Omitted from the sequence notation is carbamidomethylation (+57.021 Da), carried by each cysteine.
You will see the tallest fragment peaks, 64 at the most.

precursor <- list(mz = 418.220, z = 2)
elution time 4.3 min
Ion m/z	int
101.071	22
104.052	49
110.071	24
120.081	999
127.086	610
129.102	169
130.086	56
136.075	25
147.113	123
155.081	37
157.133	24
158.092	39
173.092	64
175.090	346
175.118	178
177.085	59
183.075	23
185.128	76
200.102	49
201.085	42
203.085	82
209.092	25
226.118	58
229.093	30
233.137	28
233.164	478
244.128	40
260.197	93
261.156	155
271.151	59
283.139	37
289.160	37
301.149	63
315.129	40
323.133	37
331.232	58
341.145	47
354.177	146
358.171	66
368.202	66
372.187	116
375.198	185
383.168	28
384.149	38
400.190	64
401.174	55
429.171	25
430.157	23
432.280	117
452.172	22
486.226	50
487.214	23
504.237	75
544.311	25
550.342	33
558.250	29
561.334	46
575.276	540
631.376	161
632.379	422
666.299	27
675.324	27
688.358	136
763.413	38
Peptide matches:
- FLAENNK (99%)
PTMs: none; Monoisotopic mass: 834.4236 Da; Intensity explained: 49%; Bond coverage: 6 of 6; Measured neutral mass: 834.425 Da
Peak assignments:
m/z 120.081: immonium F
m/z 575.276: b5
m/z 233.164: a2
m/z 375.198: y3
m/z 129.102: y1-H2O
m/z 261.156: b2
m/z 688.358: y6
m/z 147.113: y1
m/z 185.128: LA internal
m/z 504.237: y4
m/z 358.171: y3-NH3
m/z 173.092: AE-CO internal
m/z 130.086: y1-NH3
m/z 486.226: y4-H2O
m/z 201.085: AE internal
m/z 315.129: AEN internal
m/z 244.128: y2-NH3
m/z 229.093: NN internal
m/z 558.250: b5-NH3
m/z 429.171: AENN internal
m/z 157.133: LA-CO internal
m/z 183.075: AE-H2O internal
m/z 487.214: y4-NH3

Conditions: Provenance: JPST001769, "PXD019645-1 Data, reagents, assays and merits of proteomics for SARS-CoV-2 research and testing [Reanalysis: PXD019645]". The protease used was trypsin. Run on Orbitrap Fusion Lumos.